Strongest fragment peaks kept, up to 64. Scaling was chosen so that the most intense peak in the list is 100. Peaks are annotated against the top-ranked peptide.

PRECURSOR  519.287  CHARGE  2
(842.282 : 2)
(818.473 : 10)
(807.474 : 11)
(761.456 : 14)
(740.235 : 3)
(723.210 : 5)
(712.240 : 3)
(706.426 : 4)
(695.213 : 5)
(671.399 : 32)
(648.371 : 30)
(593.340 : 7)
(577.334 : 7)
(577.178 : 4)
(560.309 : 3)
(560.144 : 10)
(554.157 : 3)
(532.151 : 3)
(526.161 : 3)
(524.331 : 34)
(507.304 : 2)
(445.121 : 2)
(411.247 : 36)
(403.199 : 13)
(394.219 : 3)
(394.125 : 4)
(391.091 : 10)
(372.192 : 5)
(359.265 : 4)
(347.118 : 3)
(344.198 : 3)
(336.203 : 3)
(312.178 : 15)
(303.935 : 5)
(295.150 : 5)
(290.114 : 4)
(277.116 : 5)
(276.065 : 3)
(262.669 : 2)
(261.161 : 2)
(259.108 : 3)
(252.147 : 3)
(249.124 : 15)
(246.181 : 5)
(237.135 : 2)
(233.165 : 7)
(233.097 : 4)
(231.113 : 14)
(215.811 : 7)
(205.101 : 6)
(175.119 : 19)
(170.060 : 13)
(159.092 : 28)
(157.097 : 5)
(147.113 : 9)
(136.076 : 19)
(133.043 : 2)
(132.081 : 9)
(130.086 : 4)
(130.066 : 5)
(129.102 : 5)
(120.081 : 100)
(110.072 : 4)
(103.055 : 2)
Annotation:
y_1 +K	147.11
y_2 +V	246.18
y_3 +L	359.27
y_4 +W[+31.9898]	577.33
y_5 +A	648.37
y_6 +I	761.46
b_2 +EF	277.12
y_1-H2O	129.10
y_1-NH3	130.09
y_4-NH3	560.31
b_2-H2O	259.11
b_3-H2O	372.19
a_2	249.12
internal IAW[+31.9898]	403.20
imm F	120.08
imm W	159.09
Best candidate: EFIAW[+31.9898]LVK
Match probability: 0.90
Could also be: n/a
Calculated mass: 1036.5593 Da; Share of listed intensity explained: 41%; Backbone bonds with an ion: 6 of 7; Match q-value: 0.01; From protein: Pro-glucagon (Gcg, P55095); Precursor neutral mass: 1036.559 Da; Stretches of unproven order: E1-F2

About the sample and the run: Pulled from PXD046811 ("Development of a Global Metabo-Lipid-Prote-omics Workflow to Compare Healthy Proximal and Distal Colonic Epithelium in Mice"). In terms of species, the sample is from Mus musculus. The sample: genotype: wild type; health: healthy. The peptides result from digestion with trypsin. Acquisition: HCD on Q Exactive HF-X.